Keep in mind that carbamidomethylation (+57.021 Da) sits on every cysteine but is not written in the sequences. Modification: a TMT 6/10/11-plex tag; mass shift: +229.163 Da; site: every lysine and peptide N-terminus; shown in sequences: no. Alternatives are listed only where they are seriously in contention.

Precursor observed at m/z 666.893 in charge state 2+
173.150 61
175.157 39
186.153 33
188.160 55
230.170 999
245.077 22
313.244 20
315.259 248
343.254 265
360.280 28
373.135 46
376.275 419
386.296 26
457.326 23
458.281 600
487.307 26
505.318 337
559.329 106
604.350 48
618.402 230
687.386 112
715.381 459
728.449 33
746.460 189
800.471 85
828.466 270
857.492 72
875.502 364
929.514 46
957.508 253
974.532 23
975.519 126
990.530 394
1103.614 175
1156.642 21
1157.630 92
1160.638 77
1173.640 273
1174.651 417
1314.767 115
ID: IDEQIEK
How sure: almost certain
Calculated mass: 1331.7702 Da; Explained intensity: 77%; Bond coverage: 6 of 6; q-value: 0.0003; Protein: Foldase protein PrsA (prsA, P60747); Location: 81-87; Precursor neutral mass: 1331.771 Da; Residues whose order the peaks leave open: none
Peaks accounted for:
| m/z | ion |
|---|---|
| 230.170 | tag ion |
| 245.077 | internal-DE |
| 315.259 | a1 |
| 343.254 | b1 |
| 373.135 | internal-DEQ |
| 376.275 | y1 |
| 458.281 | b2 |
| 487.307 | y2-H2O |
| 505.318 | y2 |
| 559.329 | a3 |
| 618.402 | y3 |
| 687.386 | a4 |
| 715.381 | b4 |
| 728.449 | y4-H2O |
| 746.460 | y4 |
| 800.471 | a5 |
| 828.466 | b5 |
| 857.492 | y5-H2O |
| 875.502 | y5 |
| 929.514 | a6 |
| 957.508 | b6 |
| 990.530 | y6 |

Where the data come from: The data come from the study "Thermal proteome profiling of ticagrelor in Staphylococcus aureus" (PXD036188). Taxonomy: Staphylococcus aureus. Sample conditions: tmt mix: ticagrelor doses and temperatures (2D thermal proteome profiling). The enzyme used for digestion was trypsin. The experiment used Q Exactive as its mass spectrometer.